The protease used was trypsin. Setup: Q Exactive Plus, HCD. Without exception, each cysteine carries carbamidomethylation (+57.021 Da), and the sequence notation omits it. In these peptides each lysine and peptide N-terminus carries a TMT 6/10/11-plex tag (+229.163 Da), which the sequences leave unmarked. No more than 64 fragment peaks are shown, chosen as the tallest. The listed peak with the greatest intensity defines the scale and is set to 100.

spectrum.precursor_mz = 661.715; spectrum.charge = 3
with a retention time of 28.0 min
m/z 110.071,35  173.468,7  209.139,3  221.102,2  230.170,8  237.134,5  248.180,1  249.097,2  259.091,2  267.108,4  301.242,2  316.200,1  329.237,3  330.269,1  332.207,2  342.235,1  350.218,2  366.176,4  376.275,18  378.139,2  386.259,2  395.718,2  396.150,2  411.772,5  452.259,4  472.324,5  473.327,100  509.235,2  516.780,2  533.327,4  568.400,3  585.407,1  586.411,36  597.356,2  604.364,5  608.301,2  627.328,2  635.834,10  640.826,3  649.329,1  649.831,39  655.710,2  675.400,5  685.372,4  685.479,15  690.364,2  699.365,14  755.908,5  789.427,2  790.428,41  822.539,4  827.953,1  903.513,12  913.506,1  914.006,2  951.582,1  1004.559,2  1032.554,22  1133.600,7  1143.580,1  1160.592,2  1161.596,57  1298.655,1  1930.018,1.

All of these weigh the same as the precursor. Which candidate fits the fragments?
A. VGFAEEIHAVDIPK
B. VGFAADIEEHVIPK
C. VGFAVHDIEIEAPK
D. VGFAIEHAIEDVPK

Best fit: B
Matched fragment ions of the b and y series: 10 for A, 22 for B, 8 for C and 8 for D.

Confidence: 99%
Fragment matches: H immonium 110.071, int. HV-28 209.139, whole tag 230.170, int. HV 237.134, int. EH-18 249.097, int. EE 259.091, int. EH 267.108, a1 301.242, b1 329.237, int. HVI 350.218, int. EHV 366.176, y1 376.275, int. EEH-18 378.139, b2 386.259, int. EEH 396.150, y5^2 411.772, y2 473.327, int. IEEH 509.235, b3 533.327, y3-18 568.400, y3 586.411, y8^2 597.356, b4 604.364, b10-18^2 640.826, b10^2 649.831, precursor-18^3 655.710, b5 675.400, y4 685.479, b11-18^2 690.364, b11^2 699.365, b12^2 755.908, b6 790.428, y5 822.539, y13^2 827.953, b7 903.513, y6 951.582, a8 1004.559, b8 1032.554, a9 1133.600, b9-18 1143.580, b9 1161.596, b10 1298.655